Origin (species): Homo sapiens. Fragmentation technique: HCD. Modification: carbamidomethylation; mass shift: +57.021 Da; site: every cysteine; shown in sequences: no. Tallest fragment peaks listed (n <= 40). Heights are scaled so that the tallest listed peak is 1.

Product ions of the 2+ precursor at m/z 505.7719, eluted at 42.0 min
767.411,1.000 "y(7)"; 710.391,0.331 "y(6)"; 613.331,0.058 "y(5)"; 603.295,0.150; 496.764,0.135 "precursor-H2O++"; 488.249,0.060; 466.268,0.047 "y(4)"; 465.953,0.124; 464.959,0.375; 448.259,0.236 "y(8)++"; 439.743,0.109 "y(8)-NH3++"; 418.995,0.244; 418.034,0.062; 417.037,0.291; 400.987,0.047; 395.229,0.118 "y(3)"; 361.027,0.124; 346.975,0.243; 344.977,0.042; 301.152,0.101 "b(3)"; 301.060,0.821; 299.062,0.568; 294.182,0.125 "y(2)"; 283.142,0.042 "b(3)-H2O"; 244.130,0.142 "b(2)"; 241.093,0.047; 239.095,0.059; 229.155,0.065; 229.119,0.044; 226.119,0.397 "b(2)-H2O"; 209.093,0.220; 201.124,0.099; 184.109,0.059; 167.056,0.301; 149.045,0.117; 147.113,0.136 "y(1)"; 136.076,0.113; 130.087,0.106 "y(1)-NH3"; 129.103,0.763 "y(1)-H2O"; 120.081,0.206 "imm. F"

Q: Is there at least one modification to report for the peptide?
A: Modifications to report: none.

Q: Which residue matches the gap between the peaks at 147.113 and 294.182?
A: Peak-to-peak difference 147.069; matches phenylalanine (F), residue mass 147.068.

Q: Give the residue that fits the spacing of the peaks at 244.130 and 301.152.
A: Observed difference: 57.022. Matching residue: glycine (G). Residue mass: 57.021.

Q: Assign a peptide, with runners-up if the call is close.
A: DKGPFATFK
Assignment confidence: very strong
Close rivals: none

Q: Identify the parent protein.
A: WD repeat-containing protein 82 (WDR82, Q6UXN9), residues 180 to 188.

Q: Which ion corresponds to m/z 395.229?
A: You are looking at y(3) at m/z 395.229, which corresponds to the last 3 residues (TFK), charge 1+.

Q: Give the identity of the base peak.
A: m/z 767.411 = y(7); the last 7 residues (GPFATFK), charge 1+.